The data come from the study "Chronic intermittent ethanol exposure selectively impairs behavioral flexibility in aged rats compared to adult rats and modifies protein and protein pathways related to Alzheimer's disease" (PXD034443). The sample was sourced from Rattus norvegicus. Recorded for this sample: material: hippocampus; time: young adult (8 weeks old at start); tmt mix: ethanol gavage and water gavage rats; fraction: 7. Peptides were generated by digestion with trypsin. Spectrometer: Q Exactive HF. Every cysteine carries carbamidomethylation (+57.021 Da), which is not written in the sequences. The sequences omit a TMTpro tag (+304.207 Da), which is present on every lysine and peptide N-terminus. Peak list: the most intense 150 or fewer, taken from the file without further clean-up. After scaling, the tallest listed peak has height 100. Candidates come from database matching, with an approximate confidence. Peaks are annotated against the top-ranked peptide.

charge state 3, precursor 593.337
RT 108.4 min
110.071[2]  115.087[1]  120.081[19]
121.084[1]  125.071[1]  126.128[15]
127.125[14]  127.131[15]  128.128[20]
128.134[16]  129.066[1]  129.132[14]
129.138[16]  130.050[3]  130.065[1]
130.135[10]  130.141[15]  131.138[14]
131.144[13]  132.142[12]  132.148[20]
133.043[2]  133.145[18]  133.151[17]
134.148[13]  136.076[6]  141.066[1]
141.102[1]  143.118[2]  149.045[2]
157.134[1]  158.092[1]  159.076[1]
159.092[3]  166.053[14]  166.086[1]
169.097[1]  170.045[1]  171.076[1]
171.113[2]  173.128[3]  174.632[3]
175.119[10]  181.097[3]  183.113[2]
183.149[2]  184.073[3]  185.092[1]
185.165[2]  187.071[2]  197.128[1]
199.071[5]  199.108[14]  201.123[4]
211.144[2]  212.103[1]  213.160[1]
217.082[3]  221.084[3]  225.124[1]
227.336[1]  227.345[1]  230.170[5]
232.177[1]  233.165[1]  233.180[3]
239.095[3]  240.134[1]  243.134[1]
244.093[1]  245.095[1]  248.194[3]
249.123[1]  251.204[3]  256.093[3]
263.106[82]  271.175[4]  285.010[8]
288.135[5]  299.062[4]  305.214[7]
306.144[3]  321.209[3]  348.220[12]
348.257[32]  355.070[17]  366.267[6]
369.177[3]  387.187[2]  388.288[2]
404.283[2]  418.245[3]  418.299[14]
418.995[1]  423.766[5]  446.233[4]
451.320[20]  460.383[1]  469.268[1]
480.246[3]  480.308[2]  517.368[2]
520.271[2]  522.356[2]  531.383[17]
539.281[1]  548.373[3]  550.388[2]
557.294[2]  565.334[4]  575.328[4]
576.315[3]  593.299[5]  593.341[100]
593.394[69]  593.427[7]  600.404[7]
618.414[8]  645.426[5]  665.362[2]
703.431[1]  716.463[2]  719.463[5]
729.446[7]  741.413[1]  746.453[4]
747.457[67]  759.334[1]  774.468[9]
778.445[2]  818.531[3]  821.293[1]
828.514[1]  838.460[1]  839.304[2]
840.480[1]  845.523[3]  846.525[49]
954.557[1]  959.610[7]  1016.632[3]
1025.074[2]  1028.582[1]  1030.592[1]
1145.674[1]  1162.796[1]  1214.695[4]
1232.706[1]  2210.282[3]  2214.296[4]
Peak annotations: 126.128 tag reporter, 127.125 tag reporter, 127.131 tag reporter, 128.128 tag reporter, 128.134 tag reporter, 129.132 tag reporter, 129.138 tag reporter, 130.135 tag reporter, 130.141 tag reporter, 131.138 tag reporter, 131.144 tag reporter, 132.142 tag reporter, 132.148 tag reporter, 133.145 tag reporter, 133.151 tag reporter, 134.148 tag reporter, 143.118 int IG-CO, 159.076 int GE-CO, 166.053 y1+, 171.113 int IG, 173.128 int IS-CO, 183.113 int IS-H2O, 183.149 int IP-CO, 185.165 int VI-CO, 187.071 int GE, 199.071 int SE-H2O, 199.108 y2-CH4SO+, 201.123 int IS, 211.144 int IP, 213.160 int VI, 217.082 int SE, 245.095 y2-H2O+, 263.106 y2+, 305.214 intact tag, 387.187 int IGES, 418.299 b1+, 531.383 b2+, 600.404 b3-H2O+, 618.414 b3+, 719.463 a4+, 729.446 b4-H2O+, 747.457 b4+, 818.531 a5+, 828.514 b5-H2O+, 846.525 b5+, 959.610 b6+, 1016.632 b7+, 1145.674 b8+, 1214.695 b9-H2O+, 1232.706 b9+
ID: LISEVIGESLGIPM[Oxidation], very strong
Elemental formula: C73[13C]7H137N15[15N]2O25S
Cleavages seen: 11 of 13
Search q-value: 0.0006
Source protein: Glycerol-3-phosphate dehydrogenase [NAD(+)], cytoplasmic (Gpd1, O35077)
Position in protein: 131-144
Measured neutral mass: 1776.989 Da